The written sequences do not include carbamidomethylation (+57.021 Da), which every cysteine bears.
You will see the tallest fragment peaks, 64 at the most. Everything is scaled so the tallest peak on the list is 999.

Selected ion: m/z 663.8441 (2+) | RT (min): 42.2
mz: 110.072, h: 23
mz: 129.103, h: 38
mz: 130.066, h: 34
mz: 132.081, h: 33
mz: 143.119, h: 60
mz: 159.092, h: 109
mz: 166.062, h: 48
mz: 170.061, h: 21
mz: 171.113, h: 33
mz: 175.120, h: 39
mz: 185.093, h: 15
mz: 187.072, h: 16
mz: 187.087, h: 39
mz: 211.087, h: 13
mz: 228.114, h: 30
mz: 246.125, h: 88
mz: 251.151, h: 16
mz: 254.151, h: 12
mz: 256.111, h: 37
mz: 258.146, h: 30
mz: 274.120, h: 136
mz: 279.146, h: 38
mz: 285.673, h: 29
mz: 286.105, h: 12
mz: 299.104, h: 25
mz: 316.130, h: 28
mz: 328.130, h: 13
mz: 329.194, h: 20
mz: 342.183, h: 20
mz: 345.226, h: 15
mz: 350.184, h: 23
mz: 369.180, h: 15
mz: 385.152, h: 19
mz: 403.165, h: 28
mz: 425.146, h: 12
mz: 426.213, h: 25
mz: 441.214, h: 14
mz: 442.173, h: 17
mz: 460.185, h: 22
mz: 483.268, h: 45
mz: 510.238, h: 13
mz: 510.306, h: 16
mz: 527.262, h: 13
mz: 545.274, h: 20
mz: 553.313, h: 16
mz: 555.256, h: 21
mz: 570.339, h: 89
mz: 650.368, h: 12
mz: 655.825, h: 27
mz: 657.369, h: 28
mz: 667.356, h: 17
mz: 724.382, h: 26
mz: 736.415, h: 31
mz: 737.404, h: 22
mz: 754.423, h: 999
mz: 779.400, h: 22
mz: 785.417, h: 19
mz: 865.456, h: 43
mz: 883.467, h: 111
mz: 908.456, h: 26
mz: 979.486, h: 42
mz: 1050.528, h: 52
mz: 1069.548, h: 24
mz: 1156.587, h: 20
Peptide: GISWEPSPGAGIR, probability 99%
Modifications: none
Elemental formula: C59H91N17O18
Calculated monoisotopic mass: 1325.6728 Da
Error: +0.6 ppm
Explained intensity: 70%
From protein: T-cell surface glycoprotein CD1e, membrane-associated (CD1E, P15812)
Position in protein: 152-164
Organism: Homo sapiens
Measured neutral mass: 1325.674 Da
Residues the ladder does not order: G1-I2, P8-A10, G11-I12
Peaks accounted for: y1 at 175.120 | y3 at 345.226 | y6 at 570.339 | y6(2+) at 285.673 | y7 at 657.369 | y8 at 754.423 | y9 at 883.467 | y10 at 1069.548 | y11 at 1156.587 | b2 at 171.113 | b3 at 258.146 | y6-NH3 at 553.313 | y8-H2O at 736.415 | y8-NH3 at 737.404 | y9-H2O at 865.456 | b4-H2O at 426.213 | b5-H2O at 555.256 | a2 at 143.119 | PS internal at 185.093 | SW-CO internal at 246.125 | SW-H2O internal at 256.111 | SW internal at 274.120 | WE internal at 316.130 | SWE-H2O internal at 385.152 | SWE internal at 403.165 | imm(W) at 159.092

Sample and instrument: The sample was obtained from Homo sapiens. Fragmentation = HCD.